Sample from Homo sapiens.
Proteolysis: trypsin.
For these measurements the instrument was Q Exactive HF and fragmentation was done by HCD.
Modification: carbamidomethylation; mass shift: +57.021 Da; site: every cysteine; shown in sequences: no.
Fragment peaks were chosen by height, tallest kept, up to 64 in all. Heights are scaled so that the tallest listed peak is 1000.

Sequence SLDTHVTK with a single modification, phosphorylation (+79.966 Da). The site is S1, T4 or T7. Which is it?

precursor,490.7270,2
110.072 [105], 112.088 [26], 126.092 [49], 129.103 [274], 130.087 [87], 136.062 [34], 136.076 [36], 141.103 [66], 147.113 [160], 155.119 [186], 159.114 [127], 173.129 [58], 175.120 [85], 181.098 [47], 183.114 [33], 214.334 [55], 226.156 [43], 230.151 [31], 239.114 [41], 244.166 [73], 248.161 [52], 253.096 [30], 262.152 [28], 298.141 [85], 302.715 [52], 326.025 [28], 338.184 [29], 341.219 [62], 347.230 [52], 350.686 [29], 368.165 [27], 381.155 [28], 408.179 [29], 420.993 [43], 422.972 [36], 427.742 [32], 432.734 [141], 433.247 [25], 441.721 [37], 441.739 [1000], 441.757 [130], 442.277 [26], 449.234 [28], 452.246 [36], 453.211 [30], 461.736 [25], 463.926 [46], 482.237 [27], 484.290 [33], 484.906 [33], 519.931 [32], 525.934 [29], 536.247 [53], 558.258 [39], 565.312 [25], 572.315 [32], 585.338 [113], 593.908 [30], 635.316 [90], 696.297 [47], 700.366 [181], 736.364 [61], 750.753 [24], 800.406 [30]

S[Phospho]LDTHVTK, modified at S1. Placement on S1 fits y6^2 at 350.686, y5 at 585.338 and y6 at 700.366; placement on T4 does not. With the modification on S1 there is a fit to y3 at 347.230, y5 at 585.338 and y6 at 700.366; with it on T7 there is not.

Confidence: high, 99%
Peak annotations: 441.739 [precursor-H3PO4^2]; 129.103 [y1-H2O]; 700.366 [y6]; 147.113 [y1]; 585.338 [y5]; 110.072 [imm. H]; 635.316 [b6-H3PO4]; 130.087 [y1-NH3]; 298.141 [b3-H3PO4]; 736.364 [b7-H3PO4]; 536.247 [b5-H3PO4]; 347.230 [y3]; 248.161 [y2]; 239.114 [internal TH]; 484.290 [y4]; 183.114 [b2-H3PO4]; 230.151 [y2-H2O]; 253.096 [a2]; 453.211 [internal DTHV]; 338.184 [internal THV]; 350.686 [y6^2]